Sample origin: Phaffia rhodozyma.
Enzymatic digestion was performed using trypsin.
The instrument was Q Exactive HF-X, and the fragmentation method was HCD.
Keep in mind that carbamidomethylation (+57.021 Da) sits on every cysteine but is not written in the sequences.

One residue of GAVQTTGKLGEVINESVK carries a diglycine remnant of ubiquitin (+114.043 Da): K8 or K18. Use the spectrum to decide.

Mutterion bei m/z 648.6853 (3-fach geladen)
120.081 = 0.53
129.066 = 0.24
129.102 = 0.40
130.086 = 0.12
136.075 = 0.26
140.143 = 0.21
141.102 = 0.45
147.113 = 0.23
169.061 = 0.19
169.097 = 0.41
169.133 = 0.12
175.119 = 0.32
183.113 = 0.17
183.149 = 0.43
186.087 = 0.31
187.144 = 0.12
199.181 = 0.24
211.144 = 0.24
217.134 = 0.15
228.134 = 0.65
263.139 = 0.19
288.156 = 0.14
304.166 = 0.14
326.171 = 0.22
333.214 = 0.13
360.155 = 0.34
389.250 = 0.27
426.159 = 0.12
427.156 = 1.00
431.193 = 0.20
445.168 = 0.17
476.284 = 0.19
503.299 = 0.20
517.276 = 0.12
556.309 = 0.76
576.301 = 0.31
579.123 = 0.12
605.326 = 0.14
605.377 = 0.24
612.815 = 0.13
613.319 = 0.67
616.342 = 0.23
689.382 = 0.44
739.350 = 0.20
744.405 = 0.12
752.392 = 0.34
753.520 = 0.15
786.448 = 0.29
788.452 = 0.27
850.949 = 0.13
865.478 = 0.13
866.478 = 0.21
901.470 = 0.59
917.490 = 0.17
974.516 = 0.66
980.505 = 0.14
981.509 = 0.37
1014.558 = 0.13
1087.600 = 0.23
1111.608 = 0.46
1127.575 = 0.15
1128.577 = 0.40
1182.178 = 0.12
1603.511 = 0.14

The location is K8: GAVQTTGK[GG]LGEVINESVK. Evidence: y_6 at 689.382, y_7 at 788.452 and y_9 at 974.516. Fits K8. Does not fit K18.

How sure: secure, 99%
Labelled peaks:
ion	m/z
b_2	129.07
y_1-H2O	129.10
y_1-NH3	130.09
y_1	147.11
b_3	228.13
y_3	333.21
y_5	576.30
y_6	689.38
y_13++	744.41
y_7	788.45
y_8	917.49
y_9	974.52
y_10	1087.60